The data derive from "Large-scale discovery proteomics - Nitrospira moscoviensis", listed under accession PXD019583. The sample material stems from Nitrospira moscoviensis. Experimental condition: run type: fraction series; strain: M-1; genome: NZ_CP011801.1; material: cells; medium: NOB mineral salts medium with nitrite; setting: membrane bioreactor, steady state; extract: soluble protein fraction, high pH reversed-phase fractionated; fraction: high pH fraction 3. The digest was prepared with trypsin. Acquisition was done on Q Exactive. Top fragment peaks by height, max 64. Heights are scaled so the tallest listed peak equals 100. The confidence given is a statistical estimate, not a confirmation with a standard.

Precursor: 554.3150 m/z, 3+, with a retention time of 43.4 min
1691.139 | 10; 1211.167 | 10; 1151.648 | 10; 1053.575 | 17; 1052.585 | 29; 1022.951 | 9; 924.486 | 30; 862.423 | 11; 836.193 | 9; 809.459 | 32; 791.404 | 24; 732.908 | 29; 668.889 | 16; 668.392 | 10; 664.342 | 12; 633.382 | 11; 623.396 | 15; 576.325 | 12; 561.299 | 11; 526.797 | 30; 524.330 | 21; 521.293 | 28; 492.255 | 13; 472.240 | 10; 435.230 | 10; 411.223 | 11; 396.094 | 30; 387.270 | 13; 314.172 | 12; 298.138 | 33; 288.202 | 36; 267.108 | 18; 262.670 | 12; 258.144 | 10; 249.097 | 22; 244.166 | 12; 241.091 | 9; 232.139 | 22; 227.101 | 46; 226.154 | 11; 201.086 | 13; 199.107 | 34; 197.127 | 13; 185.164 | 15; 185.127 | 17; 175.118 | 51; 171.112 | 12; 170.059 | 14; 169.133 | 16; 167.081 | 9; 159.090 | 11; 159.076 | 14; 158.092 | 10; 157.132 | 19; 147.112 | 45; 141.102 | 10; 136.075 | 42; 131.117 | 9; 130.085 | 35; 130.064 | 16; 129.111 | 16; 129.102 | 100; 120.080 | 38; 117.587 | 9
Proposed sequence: VPEALVKDGEVHVIR
Conf.: 99%
Calculated mass: 1659.9308 Da
Precursor error: -4.6 ppm
Matched intensity: 37%
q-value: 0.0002
Protein: Diaminopimelate decarboxylase (lysA, A0A0K2G781)
Species: Nitrospira moscoviensis
Residues the ladder does not order: A4-L5, G9-E10
Fragment ions: 158.092 -> y1-NH3; 169.133 -> a2; 175.118 -> y1; 197.127 -> b2; 262.670 -> y4^2; 288.202 -> y2; 298.138 -> internal PEA; 314.172 -> internal EAL; 387.270 -> y3; 411.223 -> internal PEAL; 521.293 -> y14^3; 524.330 -> y4; 526.797 -> y9^2; 576.325 -> y10^2; 623.396 -> y5; 668.392 -> y12^2; 668.889 -> y12^2 iso1; 732.908 -> y13^2; 809.459 -> y7; 924.486 -> y8; 1052.585 -> y9; 1151.648 -> y10